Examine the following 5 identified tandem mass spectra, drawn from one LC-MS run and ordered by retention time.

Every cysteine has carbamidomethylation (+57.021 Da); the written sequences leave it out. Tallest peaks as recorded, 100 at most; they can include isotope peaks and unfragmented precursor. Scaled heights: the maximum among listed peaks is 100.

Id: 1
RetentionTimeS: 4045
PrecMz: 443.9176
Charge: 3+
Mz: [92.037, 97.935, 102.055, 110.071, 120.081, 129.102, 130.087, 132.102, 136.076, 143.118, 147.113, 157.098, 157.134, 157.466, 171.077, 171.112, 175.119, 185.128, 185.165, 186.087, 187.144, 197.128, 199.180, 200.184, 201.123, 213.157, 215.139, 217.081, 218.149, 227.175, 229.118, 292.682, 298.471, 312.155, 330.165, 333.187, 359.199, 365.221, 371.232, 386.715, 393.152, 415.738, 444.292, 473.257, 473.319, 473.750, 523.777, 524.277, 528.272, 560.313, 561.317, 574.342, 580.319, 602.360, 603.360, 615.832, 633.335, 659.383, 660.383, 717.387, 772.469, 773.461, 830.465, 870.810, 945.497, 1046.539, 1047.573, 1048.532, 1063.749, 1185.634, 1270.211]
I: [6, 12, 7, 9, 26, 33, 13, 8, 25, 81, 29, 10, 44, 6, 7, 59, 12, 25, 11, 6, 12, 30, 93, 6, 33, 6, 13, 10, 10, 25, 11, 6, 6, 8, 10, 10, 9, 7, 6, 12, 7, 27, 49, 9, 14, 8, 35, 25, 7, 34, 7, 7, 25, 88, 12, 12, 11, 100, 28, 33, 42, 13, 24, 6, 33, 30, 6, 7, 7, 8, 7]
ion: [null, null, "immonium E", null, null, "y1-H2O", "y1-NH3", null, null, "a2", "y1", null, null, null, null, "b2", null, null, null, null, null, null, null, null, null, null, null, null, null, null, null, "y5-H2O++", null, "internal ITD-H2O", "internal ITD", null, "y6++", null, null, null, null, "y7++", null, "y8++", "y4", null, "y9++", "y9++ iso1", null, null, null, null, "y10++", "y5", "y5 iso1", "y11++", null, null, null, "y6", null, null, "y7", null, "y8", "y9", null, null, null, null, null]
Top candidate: VAITDLDEGRLK
Probability correct: 99%
Theoretical neutral mass: 1328.7300 Da | Protein's organism: Nematostella vectensis

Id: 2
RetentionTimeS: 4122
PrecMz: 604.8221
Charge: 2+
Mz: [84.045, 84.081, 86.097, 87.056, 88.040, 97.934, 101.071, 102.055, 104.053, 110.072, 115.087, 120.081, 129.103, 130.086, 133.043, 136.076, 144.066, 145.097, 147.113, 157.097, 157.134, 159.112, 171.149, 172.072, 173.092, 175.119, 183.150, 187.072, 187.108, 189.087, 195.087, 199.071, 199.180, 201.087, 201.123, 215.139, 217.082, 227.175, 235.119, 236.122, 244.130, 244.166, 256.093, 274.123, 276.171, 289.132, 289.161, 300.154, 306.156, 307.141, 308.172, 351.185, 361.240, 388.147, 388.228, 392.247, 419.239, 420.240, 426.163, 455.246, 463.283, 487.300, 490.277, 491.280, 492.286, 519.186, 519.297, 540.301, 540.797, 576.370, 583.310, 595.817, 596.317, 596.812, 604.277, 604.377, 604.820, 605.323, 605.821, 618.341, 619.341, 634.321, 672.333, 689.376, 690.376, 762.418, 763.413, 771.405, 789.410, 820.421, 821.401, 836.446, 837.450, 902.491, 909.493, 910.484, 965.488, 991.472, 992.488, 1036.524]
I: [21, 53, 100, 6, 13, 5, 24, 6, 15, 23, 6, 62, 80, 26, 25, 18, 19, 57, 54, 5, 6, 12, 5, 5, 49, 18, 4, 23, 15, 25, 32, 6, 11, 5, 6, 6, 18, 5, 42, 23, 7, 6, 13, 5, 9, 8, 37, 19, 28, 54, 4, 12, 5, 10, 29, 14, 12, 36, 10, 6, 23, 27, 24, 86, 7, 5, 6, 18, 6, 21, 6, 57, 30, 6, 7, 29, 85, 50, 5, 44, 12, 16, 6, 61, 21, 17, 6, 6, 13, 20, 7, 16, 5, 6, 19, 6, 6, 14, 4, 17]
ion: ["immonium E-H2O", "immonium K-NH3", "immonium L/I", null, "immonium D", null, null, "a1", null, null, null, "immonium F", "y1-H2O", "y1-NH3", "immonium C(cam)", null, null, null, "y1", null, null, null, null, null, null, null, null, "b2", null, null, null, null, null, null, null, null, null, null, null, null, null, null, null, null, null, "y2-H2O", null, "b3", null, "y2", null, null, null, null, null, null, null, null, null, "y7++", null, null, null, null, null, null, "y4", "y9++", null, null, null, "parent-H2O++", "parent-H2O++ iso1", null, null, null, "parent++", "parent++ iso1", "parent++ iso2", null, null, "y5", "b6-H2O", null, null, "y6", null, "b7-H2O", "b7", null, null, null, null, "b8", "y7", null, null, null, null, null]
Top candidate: EGLFKDVICK
Probability correct: 99%
Theoretical neutral mass: 1207.6271 Da | Protein's organism: Nematostella vectensis

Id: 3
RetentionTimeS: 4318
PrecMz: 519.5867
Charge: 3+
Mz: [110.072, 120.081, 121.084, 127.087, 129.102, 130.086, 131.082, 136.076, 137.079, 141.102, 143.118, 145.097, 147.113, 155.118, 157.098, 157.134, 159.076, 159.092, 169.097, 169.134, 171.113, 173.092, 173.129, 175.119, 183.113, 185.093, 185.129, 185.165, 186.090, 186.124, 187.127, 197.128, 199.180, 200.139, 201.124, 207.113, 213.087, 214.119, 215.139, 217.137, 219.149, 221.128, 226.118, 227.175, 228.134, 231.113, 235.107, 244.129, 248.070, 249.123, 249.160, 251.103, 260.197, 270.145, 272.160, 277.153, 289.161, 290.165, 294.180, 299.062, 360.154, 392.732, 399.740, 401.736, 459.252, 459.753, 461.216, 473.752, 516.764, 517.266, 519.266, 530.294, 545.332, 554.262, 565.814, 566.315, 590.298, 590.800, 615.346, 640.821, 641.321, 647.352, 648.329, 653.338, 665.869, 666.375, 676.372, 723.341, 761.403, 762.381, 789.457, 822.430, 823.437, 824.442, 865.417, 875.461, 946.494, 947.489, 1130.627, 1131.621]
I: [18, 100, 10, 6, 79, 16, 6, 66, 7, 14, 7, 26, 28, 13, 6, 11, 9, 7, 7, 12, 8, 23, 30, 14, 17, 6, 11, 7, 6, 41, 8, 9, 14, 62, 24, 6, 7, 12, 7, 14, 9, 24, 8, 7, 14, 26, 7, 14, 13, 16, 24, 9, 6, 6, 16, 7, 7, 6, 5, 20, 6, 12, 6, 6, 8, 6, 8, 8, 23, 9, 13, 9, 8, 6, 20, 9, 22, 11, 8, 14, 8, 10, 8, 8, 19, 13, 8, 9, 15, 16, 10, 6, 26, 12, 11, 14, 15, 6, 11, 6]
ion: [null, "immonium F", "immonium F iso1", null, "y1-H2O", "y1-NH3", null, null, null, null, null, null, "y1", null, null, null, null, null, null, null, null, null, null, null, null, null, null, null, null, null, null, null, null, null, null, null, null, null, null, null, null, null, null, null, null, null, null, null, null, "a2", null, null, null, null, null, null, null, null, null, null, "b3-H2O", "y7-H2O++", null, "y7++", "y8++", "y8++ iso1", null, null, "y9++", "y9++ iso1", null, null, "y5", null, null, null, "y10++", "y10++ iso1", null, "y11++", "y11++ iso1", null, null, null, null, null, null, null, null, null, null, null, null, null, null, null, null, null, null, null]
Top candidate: EFTFDDEKVEAVK
Probability correct: 99%
Theoretical neutral mass: 1555.7406 Da | Protein's organism: Nematostella vectensis

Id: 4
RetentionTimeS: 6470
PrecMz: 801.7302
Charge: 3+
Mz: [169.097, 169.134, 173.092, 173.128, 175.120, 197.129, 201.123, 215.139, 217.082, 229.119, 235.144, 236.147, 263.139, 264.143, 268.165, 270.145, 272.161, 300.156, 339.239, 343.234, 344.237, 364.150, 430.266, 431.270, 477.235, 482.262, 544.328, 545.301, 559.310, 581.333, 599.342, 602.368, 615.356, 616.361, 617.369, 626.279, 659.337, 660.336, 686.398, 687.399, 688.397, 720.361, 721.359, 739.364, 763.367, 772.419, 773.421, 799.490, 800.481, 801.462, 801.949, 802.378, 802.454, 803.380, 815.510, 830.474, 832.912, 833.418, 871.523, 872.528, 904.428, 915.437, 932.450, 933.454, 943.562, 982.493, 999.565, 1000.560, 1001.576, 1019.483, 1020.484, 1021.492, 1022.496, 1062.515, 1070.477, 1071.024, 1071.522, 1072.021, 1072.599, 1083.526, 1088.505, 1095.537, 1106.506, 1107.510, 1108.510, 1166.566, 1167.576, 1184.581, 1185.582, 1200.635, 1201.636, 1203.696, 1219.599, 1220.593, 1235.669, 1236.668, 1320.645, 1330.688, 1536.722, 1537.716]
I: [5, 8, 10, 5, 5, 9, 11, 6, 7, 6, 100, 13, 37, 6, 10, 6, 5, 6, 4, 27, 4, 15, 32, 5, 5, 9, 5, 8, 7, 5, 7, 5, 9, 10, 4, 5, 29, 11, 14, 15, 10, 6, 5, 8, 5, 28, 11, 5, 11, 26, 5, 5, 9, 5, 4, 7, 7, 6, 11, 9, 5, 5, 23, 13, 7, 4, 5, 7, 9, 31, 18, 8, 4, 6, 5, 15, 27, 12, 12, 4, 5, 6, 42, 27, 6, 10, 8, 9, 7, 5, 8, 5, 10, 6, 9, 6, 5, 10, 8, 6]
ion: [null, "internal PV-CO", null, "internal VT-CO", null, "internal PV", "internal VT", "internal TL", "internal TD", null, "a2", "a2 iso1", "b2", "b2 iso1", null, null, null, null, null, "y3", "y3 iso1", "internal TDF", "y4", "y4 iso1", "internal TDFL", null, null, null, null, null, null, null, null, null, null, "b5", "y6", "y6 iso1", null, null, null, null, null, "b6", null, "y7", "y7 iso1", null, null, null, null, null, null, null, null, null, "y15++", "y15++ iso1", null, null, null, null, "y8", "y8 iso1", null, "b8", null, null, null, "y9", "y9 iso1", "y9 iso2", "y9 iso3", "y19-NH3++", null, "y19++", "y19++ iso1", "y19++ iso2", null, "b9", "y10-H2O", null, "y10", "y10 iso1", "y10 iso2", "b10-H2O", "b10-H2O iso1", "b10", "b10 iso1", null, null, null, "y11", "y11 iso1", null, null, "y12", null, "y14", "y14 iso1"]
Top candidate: YVTDFLKDTTLSSCLNDSPVK
Probability correct: 99%
Theoretical neutral mass: 2402.1675 Da | Protein's organism: Nematostella vectensis

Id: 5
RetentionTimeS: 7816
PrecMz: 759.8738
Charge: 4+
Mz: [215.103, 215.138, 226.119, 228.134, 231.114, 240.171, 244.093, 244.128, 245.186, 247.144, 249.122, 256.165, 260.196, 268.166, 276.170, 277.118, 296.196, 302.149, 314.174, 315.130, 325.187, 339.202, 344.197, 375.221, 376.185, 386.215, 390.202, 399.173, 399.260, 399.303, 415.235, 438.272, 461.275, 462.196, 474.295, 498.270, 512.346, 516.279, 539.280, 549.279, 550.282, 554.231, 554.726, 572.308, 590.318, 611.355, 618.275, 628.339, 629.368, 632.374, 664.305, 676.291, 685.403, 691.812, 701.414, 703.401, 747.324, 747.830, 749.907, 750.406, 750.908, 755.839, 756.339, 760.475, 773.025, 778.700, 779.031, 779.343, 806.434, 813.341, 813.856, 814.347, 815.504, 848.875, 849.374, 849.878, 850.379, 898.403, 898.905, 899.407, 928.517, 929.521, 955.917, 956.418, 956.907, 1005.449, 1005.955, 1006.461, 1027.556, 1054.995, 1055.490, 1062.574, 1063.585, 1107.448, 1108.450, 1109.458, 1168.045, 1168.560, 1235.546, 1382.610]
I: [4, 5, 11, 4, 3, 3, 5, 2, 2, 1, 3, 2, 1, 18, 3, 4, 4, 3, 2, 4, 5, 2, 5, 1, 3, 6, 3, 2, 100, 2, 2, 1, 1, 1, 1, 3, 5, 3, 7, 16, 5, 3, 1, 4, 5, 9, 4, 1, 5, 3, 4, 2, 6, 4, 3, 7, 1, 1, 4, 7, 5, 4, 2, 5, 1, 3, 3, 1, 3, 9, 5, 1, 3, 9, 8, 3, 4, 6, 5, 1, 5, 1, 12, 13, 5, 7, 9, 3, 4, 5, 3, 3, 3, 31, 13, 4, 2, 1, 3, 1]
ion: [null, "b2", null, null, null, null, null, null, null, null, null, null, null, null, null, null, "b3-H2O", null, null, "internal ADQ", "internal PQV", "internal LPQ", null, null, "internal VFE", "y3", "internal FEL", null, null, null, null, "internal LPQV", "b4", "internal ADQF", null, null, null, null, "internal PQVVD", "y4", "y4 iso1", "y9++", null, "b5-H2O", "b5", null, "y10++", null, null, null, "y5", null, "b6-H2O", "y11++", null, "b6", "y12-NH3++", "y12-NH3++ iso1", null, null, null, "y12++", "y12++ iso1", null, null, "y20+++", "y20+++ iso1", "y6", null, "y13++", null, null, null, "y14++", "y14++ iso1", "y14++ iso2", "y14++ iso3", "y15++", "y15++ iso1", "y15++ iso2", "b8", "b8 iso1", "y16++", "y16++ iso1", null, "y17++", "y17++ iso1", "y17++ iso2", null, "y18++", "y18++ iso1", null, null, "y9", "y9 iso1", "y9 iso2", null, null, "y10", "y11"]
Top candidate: LTVFELPQVVDVADQFKPCADDYPNR
Probability correct: 99%
Theoretical neutral mass: 3035.4699 Da | Protein's organism: Nematostella vectensis

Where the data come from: Sample organism: Nematostella vectensis. Digest: trypsin. Mass spectrometer: Q Exactive. Fragmentation method: HCD.